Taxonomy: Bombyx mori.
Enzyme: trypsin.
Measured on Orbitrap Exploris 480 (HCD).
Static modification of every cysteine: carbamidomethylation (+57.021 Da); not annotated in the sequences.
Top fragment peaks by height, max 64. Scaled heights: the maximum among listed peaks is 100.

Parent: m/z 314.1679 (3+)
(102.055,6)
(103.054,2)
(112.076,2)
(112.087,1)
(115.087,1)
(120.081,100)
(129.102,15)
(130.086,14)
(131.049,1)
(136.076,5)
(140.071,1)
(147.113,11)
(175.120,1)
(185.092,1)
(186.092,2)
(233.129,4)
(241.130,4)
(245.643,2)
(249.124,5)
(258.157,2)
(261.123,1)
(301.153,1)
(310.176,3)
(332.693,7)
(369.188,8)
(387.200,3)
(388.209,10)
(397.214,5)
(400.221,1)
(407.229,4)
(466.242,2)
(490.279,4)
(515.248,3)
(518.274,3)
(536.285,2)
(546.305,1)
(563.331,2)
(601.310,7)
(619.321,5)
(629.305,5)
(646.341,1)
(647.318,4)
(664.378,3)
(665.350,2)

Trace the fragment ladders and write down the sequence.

The precursor at m/z 314.1679 with charge 3+ has a neutral mass of 939.482 Da.

For the y series, read from the C-terminus and start from water plus a proton (19.018):
y1 147.113: +128.095 = K
y2 310.176: +163.063 = Y
y3 407.229: +97.053 = P
y4 563.331: +156.102 = R
y5 664.378: +101.047 = T
MH+ exceeds the last y ion by 276.11, corresponding to a gap that fits E + F (order open)

These steps get as far as (276.11 Da)TRPYK, leaving the gaps open.

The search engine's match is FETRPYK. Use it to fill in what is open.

FE accounts for the 276.11 gap (calc. 276.111).
Whole peptide: calculated 939.481 Da, measured 939.482.

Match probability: 99%
Annotated peaks:
102.06  Imm-E
112.09  Imm-R-NH3
120.08  Imm-F
129.10  y1-H2O
130.09  y1-NH3
136.08  Imm-Y
147.11  y1
233.13  PY-CO internal
249.12  a2
258.16  TR internal
261.12  PY internal
310.18  y2
332.69  y5++
369.19  ETR-H2O internal
387.20  ETR internal
388.21  y6-H2O++
397.21  y6++
407.23  y3
518.27  TRPY internal
546.31  y4-NH3
563.33  y4
664.38  y5